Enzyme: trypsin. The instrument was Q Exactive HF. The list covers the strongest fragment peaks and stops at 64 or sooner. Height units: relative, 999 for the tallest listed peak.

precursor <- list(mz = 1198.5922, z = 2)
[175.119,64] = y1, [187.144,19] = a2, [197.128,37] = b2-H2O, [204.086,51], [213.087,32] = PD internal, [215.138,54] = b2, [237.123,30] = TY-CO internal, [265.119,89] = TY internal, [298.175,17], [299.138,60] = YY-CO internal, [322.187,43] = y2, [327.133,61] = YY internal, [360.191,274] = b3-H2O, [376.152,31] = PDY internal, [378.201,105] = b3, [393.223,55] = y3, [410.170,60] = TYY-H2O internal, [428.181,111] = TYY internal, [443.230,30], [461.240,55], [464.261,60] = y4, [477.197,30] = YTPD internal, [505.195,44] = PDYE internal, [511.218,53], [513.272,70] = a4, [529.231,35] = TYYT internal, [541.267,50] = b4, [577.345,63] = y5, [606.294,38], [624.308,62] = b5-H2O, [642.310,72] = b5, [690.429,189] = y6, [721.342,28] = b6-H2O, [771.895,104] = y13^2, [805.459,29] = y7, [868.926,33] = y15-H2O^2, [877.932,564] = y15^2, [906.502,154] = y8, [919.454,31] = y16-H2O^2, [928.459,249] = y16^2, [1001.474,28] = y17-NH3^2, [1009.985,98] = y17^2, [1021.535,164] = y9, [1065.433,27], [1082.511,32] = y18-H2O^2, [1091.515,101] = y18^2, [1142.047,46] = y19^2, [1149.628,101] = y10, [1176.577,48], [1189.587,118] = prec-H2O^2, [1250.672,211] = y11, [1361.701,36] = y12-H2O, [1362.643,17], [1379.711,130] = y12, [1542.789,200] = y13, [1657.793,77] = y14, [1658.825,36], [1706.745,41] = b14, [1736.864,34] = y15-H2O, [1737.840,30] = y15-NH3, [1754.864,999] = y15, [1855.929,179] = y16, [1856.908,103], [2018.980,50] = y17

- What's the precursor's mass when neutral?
  (m/z − 1.00728) × 2 = 2395.170 Da.

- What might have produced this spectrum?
  LTYYTPDYETKDTDILAAFR
Confidence: firm
Also possible: none

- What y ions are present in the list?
  y1, y2, y3, y4, y5, y6, y7, y8, y9, y10, y11, y12, y13, y14, y15, y16, y17, y18 and y19.

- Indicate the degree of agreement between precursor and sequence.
  The computed m/z is 1198.5865; the error is therefore +4.8 ppm.